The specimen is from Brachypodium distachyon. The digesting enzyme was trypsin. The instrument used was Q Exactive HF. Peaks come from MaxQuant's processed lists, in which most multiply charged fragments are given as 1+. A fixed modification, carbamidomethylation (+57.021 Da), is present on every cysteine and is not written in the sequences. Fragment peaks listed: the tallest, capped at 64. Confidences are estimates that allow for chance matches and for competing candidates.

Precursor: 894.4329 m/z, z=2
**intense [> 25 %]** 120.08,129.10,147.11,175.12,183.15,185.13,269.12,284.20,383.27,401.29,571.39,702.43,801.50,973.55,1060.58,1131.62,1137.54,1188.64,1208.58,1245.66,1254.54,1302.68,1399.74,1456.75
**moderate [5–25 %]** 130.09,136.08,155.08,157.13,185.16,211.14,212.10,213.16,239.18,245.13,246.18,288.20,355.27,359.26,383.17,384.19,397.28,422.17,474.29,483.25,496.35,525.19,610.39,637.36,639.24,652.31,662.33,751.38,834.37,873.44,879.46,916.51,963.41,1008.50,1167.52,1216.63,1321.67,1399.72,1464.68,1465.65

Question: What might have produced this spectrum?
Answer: ESDGPGGGASGDVMGLLLR
Reliability: 99%

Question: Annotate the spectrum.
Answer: [(1060.58, "y(10)"), (284.20, "internal-GLL"), (1399.74, "y(15)"), (1188.64, "y(12)"), (1245.66, "y(13)"), (973.55, "y(9)"), (1131.62, "y(11)"), (175.12, "y(1)"), (571.39, "y(5)"), (801.50, "y(7)"), (1302.68, "y(14)"), (702.43, "y(6)"), (401.29, "y(3)"), (269.12, "internal-GPGG"), (1456.75, "y(16)"), (525.19, "b(6)-H2O"), (639.24, "b(8)-H2O"), (288.20, "y(2)"), (212.10, "internal-GPG"), (397.28, "internal-GLLL")]

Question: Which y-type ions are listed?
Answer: y1, y2, y3, y5, y6, y7, y9, y10, y11, y12, y13, y14, y15 and y16.

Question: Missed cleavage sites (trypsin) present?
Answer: None.

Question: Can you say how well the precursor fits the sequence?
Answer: Calculated m/z: 894.4333; error: -0.4 ppm.